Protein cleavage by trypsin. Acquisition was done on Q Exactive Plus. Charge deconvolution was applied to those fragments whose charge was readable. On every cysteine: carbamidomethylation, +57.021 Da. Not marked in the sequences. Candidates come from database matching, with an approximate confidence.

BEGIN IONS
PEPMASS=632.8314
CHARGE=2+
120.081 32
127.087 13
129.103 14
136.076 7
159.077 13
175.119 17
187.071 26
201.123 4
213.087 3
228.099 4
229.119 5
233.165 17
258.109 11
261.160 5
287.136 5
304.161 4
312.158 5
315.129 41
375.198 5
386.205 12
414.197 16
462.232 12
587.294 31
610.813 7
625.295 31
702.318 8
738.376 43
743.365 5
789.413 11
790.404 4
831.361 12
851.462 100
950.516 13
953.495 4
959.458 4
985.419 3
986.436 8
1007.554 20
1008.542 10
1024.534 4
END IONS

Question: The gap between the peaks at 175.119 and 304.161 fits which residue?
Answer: The two peaks differ by 129.042; this matches glutamate (E), residue mass 129.043.

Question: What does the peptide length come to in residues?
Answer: 12 amino acid residues.

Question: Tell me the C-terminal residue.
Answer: Arginine, i.e. R.

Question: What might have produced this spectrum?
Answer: DAAGVILYSAER
Posterior probability: 99%
Other candidates: none found

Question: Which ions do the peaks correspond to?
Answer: y1 at 175.12; y2 at 304.16; y3 at 375.20; y4 at 462.23; y5 at 625.30; y6 at 738.38; y7 at 851.46; y9 at 1007.55; b2 at 187.07; b3 at 258.11; b4 at 315.13; b5 at 414.20; y2-NH3 at 287.14; a2 at 159.08; a5 at 386.21; Imm-Y at 136.08

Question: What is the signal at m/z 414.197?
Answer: The ion b5 gives the peak at m/z 414.197; it corresponds to the first 5 residues (DAAGV), charge 1+.